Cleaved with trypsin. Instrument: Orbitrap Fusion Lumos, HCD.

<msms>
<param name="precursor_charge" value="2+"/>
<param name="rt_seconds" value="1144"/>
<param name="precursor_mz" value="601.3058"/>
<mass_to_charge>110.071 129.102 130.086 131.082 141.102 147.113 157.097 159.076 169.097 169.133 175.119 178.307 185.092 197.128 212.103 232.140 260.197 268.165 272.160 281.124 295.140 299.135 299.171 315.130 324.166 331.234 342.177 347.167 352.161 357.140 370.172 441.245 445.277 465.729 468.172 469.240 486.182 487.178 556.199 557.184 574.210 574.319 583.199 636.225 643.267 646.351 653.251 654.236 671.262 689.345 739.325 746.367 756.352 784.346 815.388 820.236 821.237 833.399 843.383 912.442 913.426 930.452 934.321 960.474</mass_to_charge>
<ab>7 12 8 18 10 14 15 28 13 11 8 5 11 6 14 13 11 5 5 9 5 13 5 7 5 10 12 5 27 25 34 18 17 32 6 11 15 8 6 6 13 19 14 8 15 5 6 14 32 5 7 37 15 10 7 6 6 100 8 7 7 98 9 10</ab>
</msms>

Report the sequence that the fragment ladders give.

In neutral form, the 2+ precursor at m/z 601.3058 has a mass of 1200.597 Da.

Take water plus a proton (19.018) as the start and read the y series from the C-terminus:
y1 147.113: +128.095 = K
y2 260.197: +113.084 = L/I
y3 331.234: +71.037 = A
y4 445.277: +114.043 = N
y5 574.319: +129.042 = E
y6 689.345: +115.026 = D
y7 746.367: +57.022 = G
y8 833.399: +87.032 = S
y9 930.452: +97.053 = P
Delta mass, final y ion to intact peptide (MH+): 271.15 = an open gap

The b ions, taken from the N-terminus, build up from a proton (1.007):
b2 159.076: +158.069 = a mass that would fit A + S, or G + T
b3 272.160: +113.084 = L/I

From these steps alone: [gap 158.069]LPSGDENALK. L is written for L/I.

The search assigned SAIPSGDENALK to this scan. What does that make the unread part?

SA weighs 158.069, for the gap of 158.069.
Total: 1200.599 Da calculated, 1200.597 Da from the precursor.

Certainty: 0.99
Fragment annotation: y8+ = 833.399 | y9+ = 930.452 | y7+ = 746.367 | y9++ = 465.729 | b2+ = 159.076 | internal PSGD = 357.140 | y5+ = 574.319 | a2+ = 131.082 | y4+ = 445.277 | internal PSGDE = 486.182 | internal PS-CO = 157.097 | y1+ = 147.113 | y1-H2O+ = 129.102 | internal PS = 185.092 | y2+ = 260.197 | y3+ = 331.234 | y1-NH3+ = 130.086 | y9-H2O+ = 912.442 | b8-H2O+ = 739.325 | internal ENA = 315.130 | y9-NH3+ = 913.426 | y8-H2O+ = 815.388 | internal NAL = 299.171 | y6+ = 689.345 | b3+ = 272.160